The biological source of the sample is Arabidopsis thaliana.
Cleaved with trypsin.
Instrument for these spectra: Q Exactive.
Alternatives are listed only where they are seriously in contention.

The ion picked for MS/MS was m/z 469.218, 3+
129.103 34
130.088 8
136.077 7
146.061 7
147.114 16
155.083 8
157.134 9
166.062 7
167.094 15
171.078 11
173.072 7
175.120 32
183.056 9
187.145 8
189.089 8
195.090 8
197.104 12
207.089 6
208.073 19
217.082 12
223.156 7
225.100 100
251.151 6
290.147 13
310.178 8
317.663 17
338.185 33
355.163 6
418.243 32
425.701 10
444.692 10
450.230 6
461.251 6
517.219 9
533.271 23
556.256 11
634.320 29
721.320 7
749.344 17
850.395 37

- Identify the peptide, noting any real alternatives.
  SHIW[Dioxidation]TDTDKDR
Confidence: highly likely

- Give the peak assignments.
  [(175.120, "y(1)"), (189.089, "int. TD-28"), (197.104, "a(2)"), (207.089, "b(2)-18"), (217.082, "int. TD"), (223.156, "int. HI-28"), (225.100, "b(2)"), (251.151, "int. HI"), (290.147, "y(2)"), (317.663, "y(5)^2+"), (338.185, "b(3)"), (418.243, "y(3)"), (425.701, "y(7)^2+"), (533.271, "y(4)"), (556.256, "b(4)"), (634.320, "y(5)"), (749.344, "y(6)"), (850.395, "y(7)")]

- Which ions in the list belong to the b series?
  b2, b3 and b4.

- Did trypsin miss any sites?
  1, located after K9.

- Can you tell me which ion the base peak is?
  It is b(2) at m/z 225.100: the first 2 residues (SH), charge 1+.

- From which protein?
  Glutamate--cysteine ligase, chloroplastic (GSH1, P46309), residues 301 to 311; it is shared, with other genes numbering 3.